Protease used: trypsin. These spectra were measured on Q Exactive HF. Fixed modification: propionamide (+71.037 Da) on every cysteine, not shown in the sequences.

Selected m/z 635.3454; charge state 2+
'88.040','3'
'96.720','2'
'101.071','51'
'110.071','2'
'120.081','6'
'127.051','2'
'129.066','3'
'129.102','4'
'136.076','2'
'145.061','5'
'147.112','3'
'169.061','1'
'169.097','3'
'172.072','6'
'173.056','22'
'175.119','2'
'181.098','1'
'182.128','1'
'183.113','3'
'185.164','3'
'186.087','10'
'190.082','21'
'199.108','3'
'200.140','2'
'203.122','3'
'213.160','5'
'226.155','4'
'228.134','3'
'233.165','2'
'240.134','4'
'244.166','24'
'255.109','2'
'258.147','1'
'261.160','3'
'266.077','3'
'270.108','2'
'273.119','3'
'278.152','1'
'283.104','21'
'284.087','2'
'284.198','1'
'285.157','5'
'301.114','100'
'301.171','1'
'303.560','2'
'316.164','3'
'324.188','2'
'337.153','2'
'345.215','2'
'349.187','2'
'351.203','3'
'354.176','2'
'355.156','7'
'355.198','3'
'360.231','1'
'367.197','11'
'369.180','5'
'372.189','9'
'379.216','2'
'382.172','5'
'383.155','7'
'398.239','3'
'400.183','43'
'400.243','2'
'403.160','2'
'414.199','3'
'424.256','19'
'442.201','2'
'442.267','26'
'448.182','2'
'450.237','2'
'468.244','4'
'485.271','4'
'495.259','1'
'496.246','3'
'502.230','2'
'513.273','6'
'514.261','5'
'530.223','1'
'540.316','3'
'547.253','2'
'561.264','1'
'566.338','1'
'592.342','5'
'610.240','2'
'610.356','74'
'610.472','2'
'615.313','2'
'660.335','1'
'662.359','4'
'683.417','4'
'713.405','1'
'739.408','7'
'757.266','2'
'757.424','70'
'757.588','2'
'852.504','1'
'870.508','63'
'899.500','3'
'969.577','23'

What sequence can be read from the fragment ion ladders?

Since the precursor at m/z 635.3454 has charge 2+, its neutral mass is 1268.676 Da.

y series from the C-terminal end, starting value H2O + H+ (19.018):
y1 147.112: +128.094 = K
y2 244.166: +97.054 = P
y3 345.215: +101.049 = T
y4 442.267: +97.052 = P
y6 610.356: +168.089 = a gap consistent with A + P
y7 757.424: +147.068 = F
y8 870.508: +113.084 = L/I
y9 969.577: +99.069 = V
Step from the final y ion to the whole peptide (MH+): 300.11 = a gap consistent with H + Y, or N + W

For the b series, read from the N-terminus and start from a proton (1.007):
b2 173.056: +172.049 = a gap consistent with D + G
b3 301.114: +128.058 = Q
b4 400.183: +99.069 = V
b6 660.335: +260.152 = a gap consistent with F + L/I

Sequence with mass gaps: {172.049}QVLF{168.089}PTPK. Any L could be I.

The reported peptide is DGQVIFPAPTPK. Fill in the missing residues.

172.049 = DG (calculated 172.048)
168.089 = PA (calculated 168.090)
The whole peptide comes to 1268.676 Da, against 1268.676 measured.

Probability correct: 99%
Interpreted peaks: b3 at 301.114; y6 at 610.356; y7 at 757.424; y8 at 870.508; imm. Q at 101.071; b4 at 400.183; y4 at 442.267; y2 at 244.166; y9 at 969.577; b2 at 173.056; b3-H2O at 283.104; y4-H2O at 424.256; int. PAPT at 367.197; int. GQ at 186.087; a4 at 372.189; y7-H2O at 739.408; b4-NH3 at 383.155; imm. F at 120.081; a2 at 145.061; int. GQV at 285.157; y6-H2O at 592.342; b4-H2O at 382.172; int. VI at 213.160; y2-H2O at 226.155; y1-H2O at 129.102; b5-NH3 at 496.246; a3 at 273.119; int. QV at 228.134; int. PA at 169.097; int. PT at 199.108; int. GQVI at 398.239; int. IF at 261.160; a1 at 88.040; y10-H2O^2 at 540.316; int. VI-CO at 185.164; int. FPA at 316.164; y1 at 147.112; int. IF-CO at 233.165; y7^2 at 379.216; int. QV-CO at 200.140; y3 at 345.215; b3-NH3 at 284.087; int. VIF at 360.231; y8-H2O at 852.504; b6 at 660.335; b5-H2O at 495.259; int. PT-H2O at 181.098